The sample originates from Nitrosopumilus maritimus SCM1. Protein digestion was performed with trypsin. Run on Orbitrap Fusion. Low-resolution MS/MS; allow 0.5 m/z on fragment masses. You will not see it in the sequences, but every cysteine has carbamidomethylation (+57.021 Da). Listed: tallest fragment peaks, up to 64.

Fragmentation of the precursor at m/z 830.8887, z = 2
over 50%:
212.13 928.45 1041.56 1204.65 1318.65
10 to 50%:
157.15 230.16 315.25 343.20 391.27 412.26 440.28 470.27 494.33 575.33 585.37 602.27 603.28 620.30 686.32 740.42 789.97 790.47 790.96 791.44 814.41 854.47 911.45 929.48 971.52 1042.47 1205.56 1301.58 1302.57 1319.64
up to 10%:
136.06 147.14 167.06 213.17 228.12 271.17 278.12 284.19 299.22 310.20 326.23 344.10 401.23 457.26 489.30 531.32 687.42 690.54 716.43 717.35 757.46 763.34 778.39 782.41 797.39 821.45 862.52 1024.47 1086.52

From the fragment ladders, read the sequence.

A precursor at m/z 830.8887 with charge 2+ means a neutral mass of 1659.763 Da.

The y ions, taken from the C-terminus, build up from water plus a proton (19.018):
y1 147.14: +128.12 = K/Q
y2 310.20: +163.06 = Y
y3 470.27: +160.07 = C(+57.02)
y4 585.37: +115.10 = D
y5 686.32: +100.95 = T
y6 814.41: +128.09 = K/Q
y7 928.45: +114.04 = N
y8 1041.56: +113.11 = L/I
y9 1204.65: +163.09 = Y
y10 1318.65: +114.00 = N
The whole peptide (MH+) lies 342.12 above the last y ion, matching a gap that could be R + W

b series, N-terminal residue first, counted from a proton (1.007):
b(n) 230.16: +229.15 = a gap that could be D + N, or K/Q + T
b(n) 343.20: +113.04 = L/I
b(n) 457.26: +114.06 = N
b(n) 620.30: +163.04 = Y

Reading, N- to C-terminus: [229.15]LNYLN(K/Q)TDCY(K/Q) (unresolved stretches are given as masses). L = Leu or Ile.

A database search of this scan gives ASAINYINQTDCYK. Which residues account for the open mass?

The gap of 229.15 is ASA, calculated 229.106.
The whole peptide comes to 1659.756 Da, against 1659.763 measured.

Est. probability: 0.99
Marked peaks: 147.14 = y1 +K | 310.20 = y2 +Y | 470.27 = y3 +C | 585.37 = y4 +D | 686.32 = y5 +T | 814.41 = y6 +Q | 928.45 = y7 +N | 1041.56 = y8 +I | 1204.65 = y9 +Y | 1318.65 = y10 +N | 230.16 = b3 +ASA | 343.20 = b4 +I | 457.26 = b5 +N | 620.30 = b6 +Y | 797.39 = y6-17 | 911.45 = y7-17 | 1024.47 = y8-17 | 1301.58 = y10-17 | 212.13 = b3-18 | 440.28 = b5-17 | 602.27 = b6-18 | 315.25 = a4 | 136.06 = imm Y | 687.42 = y5 M+1 | 929.48 = y7 M+1 | 1042.47 = y8 M+1 | 1205.56 = y9 M+1 | 1302.57 = y10-17 M+1 | 1319.64 = y10 M+1